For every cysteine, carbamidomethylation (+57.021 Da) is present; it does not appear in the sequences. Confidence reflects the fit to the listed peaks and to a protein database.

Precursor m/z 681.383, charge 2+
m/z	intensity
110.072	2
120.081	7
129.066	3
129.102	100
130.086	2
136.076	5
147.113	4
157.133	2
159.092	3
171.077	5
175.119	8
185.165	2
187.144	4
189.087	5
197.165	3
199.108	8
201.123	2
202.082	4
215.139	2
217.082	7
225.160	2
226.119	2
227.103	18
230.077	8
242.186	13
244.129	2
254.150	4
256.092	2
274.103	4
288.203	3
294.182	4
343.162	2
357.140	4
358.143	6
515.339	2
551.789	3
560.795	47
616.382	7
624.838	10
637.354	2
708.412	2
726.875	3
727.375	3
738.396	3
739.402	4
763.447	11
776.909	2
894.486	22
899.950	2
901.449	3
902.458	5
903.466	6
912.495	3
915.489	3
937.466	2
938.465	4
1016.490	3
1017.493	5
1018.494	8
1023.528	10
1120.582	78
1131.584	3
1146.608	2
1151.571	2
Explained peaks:
| m/z | ion |
|---|---|
| 175.119 | y1 +R |
| 288.203 | y2 +L |
| 616.382 | y5 +TQV |
| 763.447 | y6 +F |
| 894.486 | y7 +M |
| 1023.528 | y8 +E |
| 1120.582 | y9 +P |
| 560.795 | y9 2+ |
| 624.838 | y10 2+ +K |
| 242.186 | b2 +LK |
| 551.789 | y9-H2O 2+ |
| 225.160 | b2-NH3 |
| 199.108 | PE-CO internal |
| 227.103 | PE internal |
| 358.143 | PEM internal |
| 120.081 | F immonium |
Peptide call: LKPEMFTQVLR [99%]
Mods: none
Molecular formula: C62H104N16O16S
Calculated mass: 1360.7537 Da
Explained intensity: 49%
Bonds covered: 8 of 10
Observed mass: 1360.751 Da

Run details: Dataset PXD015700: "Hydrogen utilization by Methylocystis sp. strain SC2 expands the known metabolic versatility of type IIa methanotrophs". The biological material was derived from Methylocystis hydrogenophila. Sample conditions: strain: SC2; material: cells. Protease: trypsin. These spectra were measured on Q Exactive.